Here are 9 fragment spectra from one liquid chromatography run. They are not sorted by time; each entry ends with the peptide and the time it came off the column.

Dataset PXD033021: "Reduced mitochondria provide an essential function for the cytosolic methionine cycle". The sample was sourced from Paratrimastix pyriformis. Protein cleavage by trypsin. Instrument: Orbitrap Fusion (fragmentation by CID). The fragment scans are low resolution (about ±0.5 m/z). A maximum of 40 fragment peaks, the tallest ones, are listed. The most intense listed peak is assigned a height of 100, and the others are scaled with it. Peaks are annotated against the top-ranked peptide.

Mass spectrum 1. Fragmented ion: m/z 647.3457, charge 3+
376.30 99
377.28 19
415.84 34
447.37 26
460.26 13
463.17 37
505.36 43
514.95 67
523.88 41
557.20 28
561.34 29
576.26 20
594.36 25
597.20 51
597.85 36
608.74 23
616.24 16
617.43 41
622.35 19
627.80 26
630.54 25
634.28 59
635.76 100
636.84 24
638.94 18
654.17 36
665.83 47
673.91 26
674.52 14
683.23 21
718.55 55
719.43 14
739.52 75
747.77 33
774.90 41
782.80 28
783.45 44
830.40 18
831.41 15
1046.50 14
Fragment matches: y1 +K[+229.1629] (376.30) | y2 +E (505.36) | y3 +E (634.28) | y4 +L (747.77) | b5 (830.40) | b7 +SE (1046.50) | b7 2+ (523.88) | b8 2+ +F (597.20) | b9 2+ +L (654.17) | b10 2+ +E (718.55) | b11 2+ +E (782.80) | y9-H2O 2+ (638.94) | b7-H2O 2+ (514.95) | y1 iso1 (377.28)
Interpretation: [+229.1629]-C[+57.0215]QQALSEFLEEK[+229.1629]
Reliability: almost certain
Recorded at 117.0 min

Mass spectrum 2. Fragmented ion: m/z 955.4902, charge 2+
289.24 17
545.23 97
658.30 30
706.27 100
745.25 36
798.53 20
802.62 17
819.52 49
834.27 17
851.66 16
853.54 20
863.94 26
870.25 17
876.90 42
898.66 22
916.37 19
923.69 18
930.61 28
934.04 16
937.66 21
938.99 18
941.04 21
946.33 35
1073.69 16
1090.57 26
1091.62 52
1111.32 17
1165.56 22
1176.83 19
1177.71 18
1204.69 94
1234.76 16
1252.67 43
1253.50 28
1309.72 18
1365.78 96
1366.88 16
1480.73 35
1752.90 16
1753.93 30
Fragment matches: y6 (706.27) | y7 +I (819.52) | y10 +GC[+57.0215]E (1165.56) | y11 +S (1252.67) | y12 +L (1365.78) | y13 +D (1480.73) | b3 +[+229.1629]-SID (545.23) | b4 +L (658.30) | b5 +S (745.25) | b6 +G (802.62) | b8 +C[+57.0215]E (1091.62) | b9 +I (1204.69) | y8-H2O (930.61) | y9-H2O (1090.57) | b8-H2O (1073.69) | a1 (289.24) | prec-H2O 2+ (946.33) | y11 iso1 (1253.50) | y12 iso1 (1366.88)
Interpretation: [+229.1629]-SIDLSGC[+57.0215]EIPVGFMR
Reliability: almost certain
Recorded at 135.2 min

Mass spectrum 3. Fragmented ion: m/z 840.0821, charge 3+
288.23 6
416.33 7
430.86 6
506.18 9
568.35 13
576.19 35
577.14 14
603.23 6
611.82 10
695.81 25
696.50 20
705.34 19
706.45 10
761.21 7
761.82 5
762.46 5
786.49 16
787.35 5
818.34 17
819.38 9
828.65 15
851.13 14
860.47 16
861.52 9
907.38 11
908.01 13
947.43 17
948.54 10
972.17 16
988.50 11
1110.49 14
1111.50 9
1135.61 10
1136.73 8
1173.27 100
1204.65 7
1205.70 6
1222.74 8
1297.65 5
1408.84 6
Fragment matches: y2 +LR (288.23) | y3 +Q (416.33) | y4 +C[+57.0215] (576.19) | y5 +E (705.34) | y6 +L (818.34) | y7 +E (947.43) | y8 +Y (1110.49) | b2 +[+229.1629]-FE (506.18) | b3 +P (603.23) | b6 +SAV (860.47) | b6 2+ (430.86) | b7 +Q (988.50) | b8 +F (1135.61) | b8 2+ (568.35) | b9 +S (1222.74) | b9 2+ (611.82) | b10 +W (1408.84) | b11 2+ +Y (786.49) | b12 2+ +E (851.13) | b13 2+ +L (907.38) | b14 2+ +E (972.17) | b9-H2O (1204.65) | b10-H2O 2+ (695.81) | y4 iso1 (577.14) | y5 iso1 (706.45) | y6 iso1 (819.38) | b6 iso1 (861.52) | y7 iso1 (948.54) | y8 iso1 (1111.50) | b8 iso1 (1136.73) | b9-H2O iso1 (1205.70)
Interpretation: [+229.1629]-FEPSAVQFSWYELEC[+57.0215]QLR
Reliability: almost certain
Recorded at 158.5 min

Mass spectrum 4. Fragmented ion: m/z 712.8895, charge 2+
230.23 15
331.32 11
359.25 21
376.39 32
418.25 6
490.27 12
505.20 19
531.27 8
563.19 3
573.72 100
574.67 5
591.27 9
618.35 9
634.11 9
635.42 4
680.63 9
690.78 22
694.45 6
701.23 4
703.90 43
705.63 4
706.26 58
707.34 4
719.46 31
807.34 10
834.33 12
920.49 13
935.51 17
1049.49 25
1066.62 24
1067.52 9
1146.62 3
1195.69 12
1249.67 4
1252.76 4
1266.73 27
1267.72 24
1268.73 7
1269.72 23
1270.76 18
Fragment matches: y1 +K[+229.1629] (376.39) | y2 +E (505.20) | y3 +L (618.35) | y4 +T (719.46) | y5 +D (834.33) | y6 +T (935.51) | y7 +M (1066.62) | b1 +[+229.1629]-E (359.25) | b2 +M (490.27) | b3 +T (591.27) | b4 +D (706.26) | b5 +T (807.34) | b6 +L (920.49) | b7 +E (1049.49) | a1 (331.32) | a3 (563.19) | prec-H2O 2+ (703.90) | b4 iso1 (707.34) | y7 iso1 (1067.52)
Interpretation: [+229.1629]-EMTDTLEK[+229.1629]
Reliability: almost certain
Recorded at 78.4 min

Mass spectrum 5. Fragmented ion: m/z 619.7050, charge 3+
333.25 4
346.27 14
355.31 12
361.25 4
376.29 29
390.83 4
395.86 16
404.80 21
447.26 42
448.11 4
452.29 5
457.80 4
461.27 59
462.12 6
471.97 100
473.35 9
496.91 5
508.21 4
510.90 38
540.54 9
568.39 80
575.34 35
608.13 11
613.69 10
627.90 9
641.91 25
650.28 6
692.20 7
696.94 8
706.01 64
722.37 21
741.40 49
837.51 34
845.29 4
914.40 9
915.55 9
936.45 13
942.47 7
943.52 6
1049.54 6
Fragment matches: y1 +K[+229.1629] (376.29) | y2 +A (447.26) | y3 +Q (575.34) | y4 +F (722.37) | y5 +D (837.51) | y6 +V (936.45) | y7 +L (1049.54) | b5 2+ (355.31) | b6 2+ +V (404.80) | b7 2+ +L (461.27) | b8 2+ +V (510.90) | b9 2+ +D (568.39) | b10 2+ +F (641.91) | b11 2+ +Q (706.01) | b12 2+ +A (741.40) | b5-H2O 2+ (346.27) | b6-H2O 2+ (395.86) | b7-H2O 2+ (452.29) | b11-H2O 2+ (696.94) | prec-H2O 3+ (613.69) | y2 iso1 (448.11)
Interpretation: [+229.1629]-AAVHTVLVDFQAK[+229.1629]
Reliability: almost certain
Recorded at 98.3 min

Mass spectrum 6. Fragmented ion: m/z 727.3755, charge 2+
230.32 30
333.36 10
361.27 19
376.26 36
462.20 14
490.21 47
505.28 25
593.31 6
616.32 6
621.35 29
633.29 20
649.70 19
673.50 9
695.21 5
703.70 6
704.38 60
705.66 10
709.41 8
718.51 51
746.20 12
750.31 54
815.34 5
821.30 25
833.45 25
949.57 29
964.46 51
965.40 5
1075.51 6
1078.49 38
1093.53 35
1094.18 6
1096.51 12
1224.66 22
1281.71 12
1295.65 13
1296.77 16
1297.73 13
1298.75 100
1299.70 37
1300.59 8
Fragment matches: y1 +K[+229.1629] (376.26) | y2 +E (505.28) | y3 +Q (633.29) | y4 +A (704.38) | y5 +E (833.45) | y6 +M (964.46) | y7 +E (1093.53) | b1 +[+229.1629]-M (361.27) | b2 +E (490.21) | b3 +M (621.35) | b4 +E (750.31) | b5 +A (821.30) | b7 +QE (1078.49) | y3-NH3 (616.32) | y5-H2O (815.34) | y7-H2O (1075.51) | a2 (462.20) | a3 (593.31) | prec-H2O 2+ (718.51) | y6 iso1 (965.40)
Interpretation: [+229.1629]-MEMEAQEK[+229.1629]
Reliability: almost certain
Recorded at 67.8 min

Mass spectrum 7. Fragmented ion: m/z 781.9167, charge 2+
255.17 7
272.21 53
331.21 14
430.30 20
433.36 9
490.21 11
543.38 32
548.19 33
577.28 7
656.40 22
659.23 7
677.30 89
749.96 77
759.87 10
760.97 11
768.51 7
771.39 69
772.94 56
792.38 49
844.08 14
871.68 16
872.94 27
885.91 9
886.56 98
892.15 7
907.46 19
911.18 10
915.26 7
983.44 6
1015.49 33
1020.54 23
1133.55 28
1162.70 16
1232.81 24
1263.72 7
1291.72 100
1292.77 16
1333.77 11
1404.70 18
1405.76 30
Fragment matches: y2 +PR (272.21) | y4 +FE (548.19) | y5 +E (677.30) | y6 +D (792.38) | y7 +D (907.46) | y8 +I (1020.54) | y9 +L (1133.55) | y10 +V (1232.81) | b1 +[+229.1629]-T (331.21) | b2 +V (430.30) | b3 +L (543.38) | b4 +I (656.40) | b5 +D (771.39) | b6 +D (886.56) | b7 +E (1015.49) | b8 +F (1162.70) | b9 +E (1291.72) | y2-NH3 (255.17) | y5-H2O (659.23) | a9 (1263.72) | prec-H2O 2+ (772.94) | b9 iso1 (1292.77)
Interpretation: [+229.1629]-TVLIDDEFEPR
Reliability: almost certain
Recorded at 108.4 min

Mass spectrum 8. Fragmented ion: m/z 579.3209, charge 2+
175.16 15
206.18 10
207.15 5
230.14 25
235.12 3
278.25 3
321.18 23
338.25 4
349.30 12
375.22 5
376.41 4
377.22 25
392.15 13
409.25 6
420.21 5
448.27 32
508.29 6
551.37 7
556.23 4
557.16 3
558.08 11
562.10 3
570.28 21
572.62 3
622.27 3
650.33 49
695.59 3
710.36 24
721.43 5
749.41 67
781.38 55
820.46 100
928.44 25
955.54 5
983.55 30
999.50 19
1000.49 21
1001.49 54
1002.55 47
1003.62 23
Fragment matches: y1 +R (175.16) | y2 +Y (338.25) | y3 +A (409.25) | y4 +V (508.29) | y6 +MA (710.36) | y7 +A (781.38) | b1 +[+229.1629]-F (377.22) | b2 +A (448.27) | b4 +MA (650.33) | b5 +V (749.41) | b6 +A (820.46) | b7 +Y (983.55) | y2-NH3 (321.18) | y3-NH3 (392.15) | a1 (349.30) | a2 (420.21) | a3 (551.37) | a4 (622.27) | a5 (721.43) | a7 (955.54) | prec-H2O 2+ (570.28)
Interpretation: [+229.1629]-FAMAVAYR
Reliability: almost certain
Recorded at 93.2 min

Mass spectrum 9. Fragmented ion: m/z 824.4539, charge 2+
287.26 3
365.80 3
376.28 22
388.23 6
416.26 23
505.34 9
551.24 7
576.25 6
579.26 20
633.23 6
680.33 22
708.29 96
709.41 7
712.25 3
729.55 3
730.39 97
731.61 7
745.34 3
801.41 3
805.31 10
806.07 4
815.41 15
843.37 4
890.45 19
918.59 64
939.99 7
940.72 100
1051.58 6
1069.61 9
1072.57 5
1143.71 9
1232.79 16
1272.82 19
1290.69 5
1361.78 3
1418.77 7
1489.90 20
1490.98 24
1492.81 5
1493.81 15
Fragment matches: y1 +K[+229.1629] (376.28) | y2 +E (505.34) | y3 +A (576.25) | y4 +G (633.23) | y5 +P (730.39) | y5 2+ (365.80) | y6 +L (843.37) | y7 +P (940.72) | y8 +E (1069.61) | y9 +Y (1232.79) | y10 +E (1361.78) | b1 +[+229.1629]-G (287.26) | b2 +E (416.26) | b3 +Y (579.26) | b4 +E (708.29) | b5 +P (805.31) | b6 +L (918.59) | b8 +PG (1072.57) | b9 +A (1143.71) | b10 +E (1272.82) | y5-H2O (712.25) | y8-H2O (1051.58) | a2 (388.23) | a3 (551.24) | a4 (680.33) | a6 (890.45) | prec-H2O 2+ (815.41) | b4 iso1 (709.41)
Interpretation: [+229.1629]-GEYEPLPGAEK[+229.1629]
Reliability: almost certain
Recorded at 82.9 min